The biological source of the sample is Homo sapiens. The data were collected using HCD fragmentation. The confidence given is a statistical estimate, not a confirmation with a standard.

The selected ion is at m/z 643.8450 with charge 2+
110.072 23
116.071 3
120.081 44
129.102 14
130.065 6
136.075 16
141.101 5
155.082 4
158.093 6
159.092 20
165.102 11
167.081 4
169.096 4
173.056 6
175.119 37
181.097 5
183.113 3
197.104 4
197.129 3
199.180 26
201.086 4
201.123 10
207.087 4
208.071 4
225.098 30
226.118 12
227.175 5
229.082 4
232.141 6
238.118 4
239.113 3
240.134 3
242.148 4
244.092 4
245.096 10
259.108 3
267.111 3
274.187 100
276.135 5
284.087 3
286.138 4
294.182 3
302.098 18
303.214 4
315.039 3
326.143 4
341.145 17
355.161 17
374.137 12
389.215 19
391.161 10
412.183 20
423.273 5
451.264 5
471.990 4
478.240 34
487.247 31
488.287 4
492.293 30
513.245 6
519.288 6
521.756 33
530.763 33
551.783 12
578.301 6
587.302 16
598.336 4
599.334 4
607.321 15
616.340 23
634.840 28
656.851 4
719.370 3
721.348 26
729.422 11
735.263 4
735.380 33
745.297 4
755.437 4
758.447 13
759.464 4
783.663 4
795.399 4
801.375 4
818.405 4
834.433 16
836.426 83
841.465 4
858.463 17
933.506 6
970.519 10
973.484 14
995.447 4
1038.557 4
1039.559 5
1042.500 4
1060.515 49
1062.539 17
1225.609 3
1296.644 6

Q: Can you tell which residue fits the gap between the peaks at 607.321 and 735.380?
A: That is a gap of 128.059, so it matches glutamine (Q) (residue mass 128.059).

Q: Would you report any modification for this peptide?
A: Nope.

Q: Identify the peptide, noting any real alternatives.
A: LLSHTQDFLGR, confident

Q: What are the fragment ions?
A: 175.12 -> y1, 232.14 -> y2, 492.29 -> y4, 607.32 -> y5, 735.38 -> y6, 836.43 -> y7, 973.48 -> y8, 487.25 -> y8²⁺, 1060.52 -> y9, 530.76 -> y9²⁺, 587.30 -> y10²⁺, 227.18 -> b2, 451.26 -> b4, 795.40 -> b7, 158.09 -> y1-NH3, 478.24 -> y8-H2O²⁺, 1042.50 -> y9-H2O, 521.76 -> y9-H2O²⁺, 578.30 -> y10-H2O²⁺, 199.18 -> a2, 423.27 -> a4, 634.84 -> precursor-H2O²⁺, 183.11 -> internal-LS-H2O, 197.10 -> internal-SH-CO, 201.12 -> internal-LS, 207.09 -> internal-SH-H2O, 225.10 -> internal-SH, 239.11 -> internal-HT, 244.09 -> internal-QD, 326.14 -> internal-SHT, 391.16 -> internal-QDF, 110.07 -> H immonium, 120.08 -> F immonium